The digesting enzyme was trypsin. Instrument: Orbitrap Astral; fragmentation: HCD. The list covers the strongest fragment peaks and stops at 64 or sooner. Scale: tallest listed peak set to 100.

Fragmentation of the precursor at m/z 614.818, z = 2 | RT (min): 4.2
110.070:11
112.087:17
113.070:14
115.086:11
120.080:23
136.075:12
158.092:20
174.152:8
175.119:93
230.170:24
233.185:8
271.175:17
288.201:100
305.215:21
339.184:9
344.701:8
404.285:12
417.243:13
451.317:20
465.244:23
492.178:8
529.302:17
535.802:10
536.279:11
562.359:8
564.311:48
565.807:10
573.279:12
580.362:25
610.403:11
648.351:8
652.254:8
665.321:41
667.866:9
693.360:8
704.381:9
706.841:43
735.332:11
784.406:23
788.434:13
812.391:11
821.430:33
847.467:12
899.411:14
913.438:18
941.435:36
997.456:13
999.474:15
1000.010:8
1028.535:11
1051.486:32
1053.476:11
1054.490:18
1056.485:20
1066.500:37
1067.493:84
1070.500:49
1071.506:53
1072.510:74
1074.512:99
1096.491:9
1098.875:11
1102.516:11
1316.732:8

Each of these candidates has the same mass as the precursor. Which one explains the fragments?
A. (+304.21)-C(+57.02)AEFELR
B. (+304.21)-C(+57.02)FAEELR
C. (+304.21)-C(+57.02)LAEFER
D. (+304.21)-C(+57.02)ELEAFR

A = (+304.21)-C(+57.02)AEFELR.

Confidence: 0.99
Assigned peaks: 288.20 y2 | 175.12 y1 | 564.31 y4 | 665.32 b3 | 941.44 b5 | 465.24 b1 | 120.08 imm. F | 305.22 cleaved tag | 158.09 y1-NH3 | 913.44 a5 | 271.18 y2-NH3 | 112.09 imm. R-NH3 | 417.24 y3 | 812.39 b4 | 536.28 b2 | 693.36 y5